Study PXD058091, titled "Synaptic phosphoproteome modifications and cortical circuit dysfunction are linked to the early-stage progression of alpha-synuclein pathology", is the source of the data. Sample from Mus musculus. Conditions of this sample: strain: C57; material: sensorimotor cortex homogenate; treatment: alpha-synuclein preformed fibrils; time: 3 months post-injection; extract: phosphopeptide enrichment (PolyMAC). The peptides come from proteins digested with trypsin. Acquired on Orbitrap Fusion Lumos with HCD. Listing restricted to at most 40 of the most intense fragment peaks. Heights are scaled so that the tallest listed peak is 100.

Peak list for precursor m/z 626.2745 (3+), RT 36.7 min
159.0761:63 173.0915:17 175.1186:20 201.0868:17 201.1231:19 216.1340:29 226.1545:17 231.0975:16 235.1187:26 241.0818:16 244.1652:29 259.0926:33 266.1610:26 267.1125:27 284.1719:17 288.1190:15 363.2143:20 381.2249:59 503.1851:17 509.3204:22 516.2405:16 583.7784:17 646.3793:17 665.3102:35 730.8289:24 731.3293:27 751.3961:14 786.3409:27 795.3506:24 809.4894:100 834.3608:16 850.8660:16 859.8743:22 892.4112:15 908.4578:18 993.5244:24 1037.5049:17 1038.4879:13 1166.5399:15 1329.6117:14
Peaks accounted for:
| m/z | ion |
|---|---|
| 159.0761 | b2 |
| 173.0915 | internal AE-CO |
| 201.0868 | internal AE |
| 226.1545 | internal KP |
| 231.0975 | internal EE-CO |
| 235.1187 | internal PH |
| 241.0818 | internal EE-H2O |
| 259.0926 | internal EE |
| 266.1610 | y2-H2O |
| 284.1719 | y2 |
| 288.1190 | b3 |
| 363.2143 | y3-H2O |
| 381.2249 | y3 |
| 509.3204 | y4 |
| 583.7784 | y9^2+ |
| 646.3793 | y5 |
| 665.3102 | y10^2+ |
| 730.8289 | y11^2+ |
| 731.3293 | y11^2+ 13C |
| 786.3409 | y12-H2O^2+ |
| 795.3506 | y12^2+ |
| 850.8660 | y13-H2O^2+ |
| 859.8743 | y13^2+ |
| 908.4578 | y7 |
| 1037.5049 | y8 |
| 1166.5399 | y9 |
| 1329.6117 | y10 |
Assignment: SAEEMYEEMMHKPHK
Assignment confidence: very strong, 99%
Modified residues: none | Chemical formula: C79H121N21O26S3 | Calculated mass: 1875.7954 Da | Mass error: +3.4 ppm | Share of listed intensity explained: 65% | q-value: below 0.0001 | Protein's organism: Mus musculus | Measured neutral mass: 1875.802 Da | Order not shown by the fragments: S1-A2, H14-K15